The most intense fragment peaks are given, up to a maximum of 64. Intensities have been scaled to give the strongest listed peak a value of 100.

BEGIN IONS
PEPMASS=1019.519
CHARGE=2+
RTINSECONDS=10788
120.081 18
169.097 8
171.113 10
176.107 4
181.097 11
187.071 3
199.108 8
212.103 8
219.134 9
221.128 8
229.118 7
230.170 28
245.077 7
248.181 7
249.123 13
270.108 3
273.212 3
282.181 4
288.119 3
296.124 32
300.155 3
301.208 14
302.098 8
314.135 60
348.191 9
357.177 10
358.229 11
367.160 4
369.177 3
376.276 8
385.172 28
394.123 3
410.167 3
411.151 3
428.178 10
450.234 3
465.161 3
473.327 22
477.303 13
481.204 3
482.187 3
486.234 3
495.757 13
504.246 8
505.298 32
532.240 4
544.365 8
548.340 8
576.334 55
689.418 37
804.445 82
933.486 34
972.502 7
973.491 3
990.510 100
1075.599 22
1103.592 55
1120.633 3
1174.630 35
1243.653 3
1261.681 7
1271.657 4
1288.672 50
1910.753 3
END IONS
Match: (+229.16)-AGFALDEGIANPTDAFTV
Chance of being right: 99%
PTMs: a TMT 6/10/11-plex tag on the N-terminus; Formula: C89[13C]4H141N20[15N]O30; Theoretical neutral mass: 2037.0258 Da; Share of listed intensity explained: 86%; Species: Homo sapiens
Fragment matches: 120.081: imm(F) | 171.113: internal GI | 181.097: internal PT-H2O | 187.071: internal EG | 199.108: internal PT | 212.103: internal NP | 219.134: y2 | 221.128: internal FT-CO | 229.118: internal LD | 230.170: tag ion | 245.077: internal DE | 249.123: internal FT | 270.108: internal TDA-H2O | 273.212: a1 | 288.119: internal TDA | 296.124: internal PTD-H2O | 300.155: internal ALD | 301.208: b1 | 302.098: internal DEG | 314.135: internal PTD | 348.191: y3-H2O | 358.229: b2 | 385.172: internal PTDA | 428.178: internal NPTD | 477.303: a3 | 505.298: b3 | 532.240: internal PTDAF | 548.340: a4 | 576.334: b4 | 689.418: b5 | 804.445: b6 | 933.486: b7 | 972.502: b8-H2O | 990.510: b8 | 1075.599: a9 | 1103.592: b9 | 1174.630: b10 | 1271.657: b11-NH3 | 1288.672: b11

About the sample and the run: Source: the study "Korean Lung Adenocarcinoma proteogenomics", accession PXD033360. The biological material was derived from Homo sapiens. The sample: material: lung tissue; clinical group: never-smoker lung adenocarcinoma without EGFR or ALK alteration; extract: tryptic peptides, high-pH reversed-phase fraction, global proteome; fraction: 9. Proteins were cut into peptides with trypsin. The instrument was Q Exactive, and the fragmentation method was HCD.